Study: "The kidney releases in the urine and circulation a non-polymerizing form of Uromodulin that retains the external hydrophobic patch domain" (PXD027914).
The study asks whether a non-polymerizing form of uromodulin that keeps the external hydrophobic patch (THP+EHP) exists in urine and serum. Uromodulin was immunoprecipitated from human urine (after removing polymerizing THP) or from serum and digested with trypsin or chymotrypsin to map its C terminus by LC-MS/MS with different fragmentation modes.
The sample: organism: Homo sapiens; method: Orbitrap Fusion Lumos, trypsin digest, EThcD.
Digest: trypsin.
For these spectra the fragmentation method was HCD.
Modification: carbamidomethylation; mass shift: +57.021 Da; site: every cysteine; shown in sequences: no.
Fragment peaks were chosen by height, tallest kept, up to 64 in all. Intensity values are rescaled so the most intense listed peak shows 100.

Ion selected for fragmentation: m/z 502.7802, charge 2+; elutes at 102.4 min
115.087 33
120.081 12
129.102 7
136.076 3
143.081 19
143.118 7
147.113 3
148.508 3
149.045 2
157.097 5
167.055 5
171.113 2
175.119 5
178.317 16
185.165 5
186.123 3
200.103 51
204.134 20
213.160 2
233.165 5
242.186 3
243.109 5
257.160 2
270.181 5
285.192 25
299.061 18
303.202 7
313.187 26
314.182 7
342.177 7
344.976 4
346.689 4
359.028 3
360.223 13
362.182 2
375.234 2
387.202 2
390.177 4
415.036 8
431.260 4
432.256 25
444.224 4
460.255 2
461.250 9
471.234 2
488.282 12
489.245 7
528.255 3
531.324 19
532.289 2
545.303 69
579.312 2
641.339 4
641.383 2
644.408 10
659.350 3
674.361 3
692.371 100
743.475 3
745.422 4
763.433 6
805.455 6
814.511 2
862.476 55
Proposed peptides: {"[Carbamyl]-VGLFGGAGVGK": 0.85}
PTMs: carbamylation on the N-terminus
Precursor mass error: +0.8 ppm
Bonds covered: 10 of 10
Stretches of unproven order: none
Assignments:
  147.113 y1
  204.134 y2
  303.202 y3
  360.223 y4
  431.260 y5
  488.282 y6
  545.303 y7
  692.371 y8
  346.689 y8^2+
  805.455 y9
  862.476 y10
  143.081 b1
  200.103 b2
  313.187 b3
  460.255 b4
  129.102 y1-18
  186.123 y2-18
  115.087 a1
  285.192 a3
  143.118 GL-28 internal
  157.097 GV internal
  171.113 GL internal
  243.109 GGAG internal
  120.081 imm. F